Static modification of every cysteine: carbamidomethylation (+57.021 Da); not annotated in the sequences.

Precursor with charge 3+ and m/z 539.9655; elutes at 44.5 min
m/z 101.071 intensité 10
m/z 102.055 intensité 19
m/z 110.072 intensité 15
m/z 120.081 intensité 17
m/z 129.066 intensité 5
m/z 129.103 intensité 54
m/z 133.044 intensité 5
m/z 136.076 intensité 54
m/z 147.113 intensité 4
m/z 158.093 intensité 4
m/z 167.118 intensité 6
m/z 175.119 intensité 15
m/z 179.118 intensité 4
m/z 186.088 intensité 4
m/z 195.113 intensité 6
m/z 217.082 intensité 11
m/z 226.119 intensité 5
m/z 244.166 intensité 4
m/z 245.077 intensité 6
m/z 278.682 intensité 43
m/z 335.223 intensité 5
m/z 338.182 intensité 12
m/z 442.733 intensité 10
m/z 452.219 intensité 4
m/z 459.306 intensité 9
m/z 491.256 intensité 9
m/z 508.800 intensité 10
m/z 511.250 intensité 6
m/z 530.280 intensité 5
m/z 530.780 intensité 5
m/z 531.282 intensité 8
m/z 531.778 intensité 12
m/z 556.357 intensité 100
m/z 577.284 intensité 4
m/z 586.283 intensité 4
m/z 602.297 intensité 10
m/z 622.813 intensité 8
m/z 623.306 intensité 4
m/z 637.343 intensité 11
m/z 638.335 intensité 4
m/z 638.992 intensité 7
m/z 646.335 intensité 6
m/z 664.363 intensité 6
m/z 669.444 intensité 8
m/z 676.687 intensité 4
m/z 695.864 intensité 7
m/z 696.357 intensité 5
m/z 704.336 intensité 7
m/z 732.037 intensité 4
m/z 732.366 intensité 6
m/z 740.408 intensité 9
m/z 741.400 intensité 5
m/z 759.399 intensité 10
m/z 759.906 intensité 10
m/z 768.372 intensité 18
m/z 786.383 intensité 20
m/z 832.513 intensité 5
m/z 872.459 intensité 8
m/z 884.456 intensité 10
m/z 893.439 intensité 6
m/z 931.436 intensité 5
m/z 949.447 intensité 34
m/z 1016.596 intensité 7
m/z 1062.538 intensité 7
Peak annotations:
immonium C(cam)	133.044
immonium Y	136.076
y1-NH3	158.093
y1	175.119
y5(2+)	278.682
y6(2+)	335.223
y4	459.306
y9(2+)	508.800
b9(2+)	531.778
y5	556.357
b5	602.297
y11(2+)	646.335
y6	669.444
y12(2+)	695.864
b7-H2O	768.372
b7	786.383
y7	832.513
b8-H2O	931.436
b8	949.447
y9	1016.596
b9	1062.538
Interpretation: KVVCDPSYLPGKVR (confidence 99%)
Calculated mass: 1616.8708 Da; Precursor error: +2.4 ppm; Intensity explained: 52%; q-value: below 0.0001; Measured neutral mass: 1616.875 Da

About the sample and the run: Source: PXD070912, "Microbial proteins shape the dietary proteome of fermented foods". Sample conditions: material: tempeh; extract: SDS lysate, S-Trap tryptic peptides. The proteins had been digested by trypsin. MS/MS on Orbitrap Exploris 480, fragmentation by HCD.